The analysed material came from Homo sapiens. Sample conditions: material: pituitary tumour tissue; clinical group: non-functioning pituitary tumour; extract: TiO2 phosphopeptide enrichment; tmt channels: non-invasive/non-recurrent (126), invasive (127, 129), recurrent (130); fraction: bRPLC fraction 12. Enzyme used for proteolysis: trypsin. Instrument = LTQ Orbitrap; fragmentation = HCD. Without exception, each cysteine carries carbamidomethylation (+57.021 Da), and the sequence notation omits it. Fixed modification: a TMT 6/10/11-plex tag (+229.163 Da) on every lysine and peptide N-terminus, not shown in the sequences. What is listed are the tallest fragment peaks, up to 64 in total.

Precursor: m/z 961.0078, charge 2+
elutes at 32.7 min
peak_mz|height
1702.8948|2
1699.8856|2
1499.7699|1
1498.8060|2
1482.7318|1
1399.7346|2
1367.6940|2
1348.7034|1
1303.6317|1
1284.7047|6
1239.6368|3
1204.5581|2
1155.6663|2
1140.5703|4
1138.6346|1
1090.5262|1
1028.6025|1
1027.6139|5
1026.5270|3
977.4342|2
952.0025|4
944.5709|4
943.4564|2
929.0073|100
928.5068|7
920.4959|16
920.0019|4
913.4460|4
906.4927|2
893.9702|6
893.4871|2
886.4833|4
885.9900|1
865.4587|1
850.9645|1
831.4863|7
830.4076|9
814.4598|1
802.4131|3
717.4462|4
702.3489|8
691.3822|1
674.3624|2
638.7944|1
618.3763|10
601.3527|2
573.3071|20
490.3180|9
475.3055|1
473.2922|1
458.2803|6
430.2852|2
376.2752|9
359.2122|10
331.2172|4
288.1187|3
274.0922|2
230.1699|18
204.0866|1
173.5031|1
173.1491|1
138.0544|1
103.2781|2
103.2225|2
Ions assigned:
| m/z | ion |
|---|---|
| 230.17 | tag ion |
| 331.22 | a1 |
| 359.21 | b1 |
| 376.28 | y1 |
| 430.29 | a2 |
| 458.28 | b2 |
| 473.29 | y2-17 |
| 490.32 | y2 |
| 573.31 | b3 |
| 601.35 | y3-17 |
| 618.38 | y3 |
| 702.35 | b4 |
| 717.45 | y4 |
| 802.41 | a5 |
| 814.46 | y5-17 |
| 830.41 | b5 |
| 831.49 | y5 |
| 913.45 | b6-64 |
| 929.01 | prec-64(2+) |
| 944.57 | y6 |
| 952.00 | prec-18(2+) |
| 977.43 | b6 |
| 1026.53 | b7-64 |
| 1027.61 | y7-64 |
| 1090.53 | b7 |
| 1140.57 | b8-64 |
| 1155.67 | y8-64 |
| 1239.64 | b9-64 |
| 1284.70 | y9-64 |
| 1303.63 | b9 |
| 1348.70 | y9 |
| 1367.69 | b10-64 |
| 1399.73 | y10-64 |
| 1498.81 | y11-64 |
Matches:
1. EVDEQM[+15.9949]LNVQNK 99%
Formula: C75[13C]8H139N19[15N]2O28S
Precursor mass error: -0.9 ppm
Backbone bonds with an ion: 11 of 11
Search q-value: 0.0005
Observed mass: 1920.001 Da
Order not fixed by the main ion series: none